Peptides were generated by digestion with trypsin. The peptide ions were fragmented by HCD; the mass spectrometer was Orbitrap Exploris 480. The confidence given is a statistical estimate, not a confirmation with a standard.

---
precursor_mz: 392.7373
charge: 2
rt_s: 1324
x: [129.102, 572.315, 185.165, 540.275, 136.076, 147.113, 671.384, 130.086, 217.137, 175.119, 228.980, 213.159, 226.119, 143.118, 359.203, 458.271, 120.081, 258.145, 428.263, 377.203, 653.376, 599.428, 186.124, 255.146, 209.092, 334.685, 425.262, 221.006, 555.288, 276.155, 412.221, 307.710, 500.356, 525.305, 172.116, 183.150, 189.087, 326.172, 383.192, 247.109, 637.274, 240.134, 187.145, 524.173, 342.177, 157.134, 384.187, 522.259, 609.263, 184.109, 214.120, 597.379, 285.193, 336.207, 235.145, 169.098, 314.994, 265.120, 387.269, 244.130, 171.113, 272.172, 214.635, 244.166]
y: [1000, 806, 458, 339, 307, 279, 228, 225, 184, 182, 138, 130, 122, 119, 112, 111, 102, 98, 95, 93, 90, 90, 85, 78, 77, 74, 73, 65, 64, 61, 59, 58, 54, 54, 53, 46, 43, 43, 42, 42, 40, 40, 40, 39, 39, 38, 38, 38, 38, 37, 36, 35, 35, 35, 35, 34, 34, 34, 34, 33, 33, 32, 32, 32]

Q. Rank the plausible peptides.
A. IVNVSPR 99%

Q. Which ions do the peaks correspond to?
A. y(1) 175.119; a(2) 185.165; b(2) 213.159; y(2)-17 255.146; y(2) 272.172; y(3)-17 342.177; y(3) 359.203; y(4) 458.271; y(5)-17 555.288; y(5) 572.315; y(6)-18 653.376; y(6) 671.384

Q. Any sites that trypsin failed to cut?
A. None.

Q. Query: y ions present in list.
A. y1, y2, y3, y4, y5 and y6.

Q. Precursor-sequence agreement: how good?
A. We calculate m/z 392.7374, so the error is -0.3 ppm.